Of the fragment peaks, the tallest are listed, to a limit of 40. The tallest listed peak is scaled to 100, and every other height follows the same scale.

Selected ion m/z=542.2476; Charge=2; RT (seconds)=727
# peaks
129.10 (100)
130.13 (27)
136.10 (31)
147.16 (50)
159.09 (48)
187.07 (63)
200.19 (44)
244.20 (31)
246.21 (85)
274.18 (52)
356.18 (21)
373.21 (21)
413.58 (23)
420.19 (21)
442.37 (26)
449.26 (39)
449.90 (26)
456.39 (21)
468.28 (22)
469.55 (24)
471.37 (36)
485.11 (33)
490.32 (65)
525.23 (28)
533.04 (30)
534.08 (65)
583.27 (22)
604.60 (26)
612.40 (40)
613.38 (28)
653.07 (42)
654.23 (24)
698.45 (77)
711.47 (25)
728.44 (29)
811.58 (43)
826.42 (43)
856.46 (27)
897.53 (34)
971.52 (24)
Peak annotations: {"y1": 147.16, "y2": 244.20, "y5": 612.40, "y6": 711.47, "y7": 826.42, "y8": 897.53, "y8(2+)": 449.26, "y9(2+)": 485.11, "b2": 187.07, "b4": 373.21, "y1-H2O": 129.10, "a2": 159.09, "y6(2+) or b4-NH3": 356.18, "precursor-H2O(2+)": 533.04}
Best hit: DAADVC[+57.0215]HAPK
Reliability: 0.99
Other candidates: none
Theoretical neutral mass: 1082.4815 Da; Share of listed intensity explained: 38%; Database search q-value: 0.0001; Measured neutral mass: 1082.481 Da; Stretches of unproven order: C6-A8

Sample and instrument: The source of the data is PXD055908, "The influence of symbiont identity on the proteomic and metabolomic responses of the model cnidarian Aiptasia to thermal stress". Organism of origin: Exaiptasia diaphana. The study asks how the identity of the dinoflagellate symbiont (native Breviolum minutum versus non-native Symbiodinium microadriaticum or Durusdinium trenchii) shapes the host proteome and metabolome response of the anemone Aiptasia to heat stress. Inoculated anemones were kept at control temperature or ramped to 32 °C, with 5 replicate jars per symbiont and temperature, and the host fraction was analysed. Conditions of this sample: material: host tissue fraction (symbionts removed). Enzyme used for proteolysis: trypsin. Peptides were fragmented with HCD and the spectra were recorded on Orbitrap Fusion Lumos. Expect fragment mass errors of up to 0.5 m/z.